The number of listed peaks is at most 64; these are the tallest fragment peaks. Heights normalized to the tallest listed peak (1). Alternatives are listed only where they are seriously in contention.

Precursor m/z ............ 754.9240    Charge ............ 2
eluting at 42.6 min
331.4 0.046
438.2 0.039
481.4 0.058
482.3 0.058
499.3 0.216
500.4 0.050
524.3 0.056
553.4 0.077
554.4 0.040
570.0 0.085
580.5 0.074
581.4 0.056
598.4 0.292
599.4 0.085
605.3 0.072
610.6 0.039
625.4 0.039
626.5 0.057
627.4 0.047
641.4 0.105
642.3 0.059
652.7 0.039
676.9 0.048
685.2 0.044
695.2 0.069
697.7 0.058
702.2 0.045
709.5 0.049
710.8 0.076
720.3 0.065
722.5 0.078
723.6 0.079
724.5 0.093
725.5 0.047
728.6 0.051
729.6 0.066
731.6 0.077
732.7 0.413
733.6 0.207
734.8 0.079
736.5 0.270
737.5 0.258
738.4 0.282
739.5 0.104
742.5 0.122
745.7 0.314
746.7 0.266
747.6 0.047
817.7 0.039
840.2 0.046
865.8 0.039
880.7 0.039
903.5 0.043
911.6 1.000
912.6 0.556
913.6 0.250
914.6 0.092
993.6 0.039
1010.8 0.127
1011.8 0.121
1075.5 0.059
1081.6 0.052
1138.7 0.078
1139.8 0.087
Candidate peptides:
#1 DLAAGAVPANLK[Carbamidomethyl]PSK - 70%
Measured neutral mass: 1507.833 Da
Peak labels:
481.4  b6-H2O
499.3  b6
500.4  b6 iso1
570.0  y11²⁺
598.4  b7
599.4  b7 iso1
605.3  y12²⁺
738.4  a9
745.7  parent-H2O²⁺
911.6  y8
912.6  y8 iso1
1010.8  y9
1081.6  y10
1138.7  y11

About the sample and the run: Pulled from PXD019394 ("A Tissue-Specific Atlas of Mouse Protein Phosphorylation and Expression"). The sample material stems from Mus musculus. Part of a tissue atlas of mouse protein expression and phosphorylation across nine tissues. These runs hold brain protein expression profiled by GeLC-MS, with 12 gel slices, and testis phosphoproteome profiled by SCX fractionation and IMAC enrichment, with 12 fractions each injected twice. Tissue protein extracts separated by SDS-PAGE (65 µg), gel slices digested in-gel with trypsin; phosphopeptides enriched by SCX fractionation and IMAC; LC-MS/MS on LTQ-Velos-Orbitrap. Experimental condition: run type: fraction series; material: brain; extract: whole proteome, in-gel tryptic digest; fraction: 1. For digestion, trypsin was used. Fragmented using CID. Fragments were measured at unit resolution, so match them within 0.5 m/z.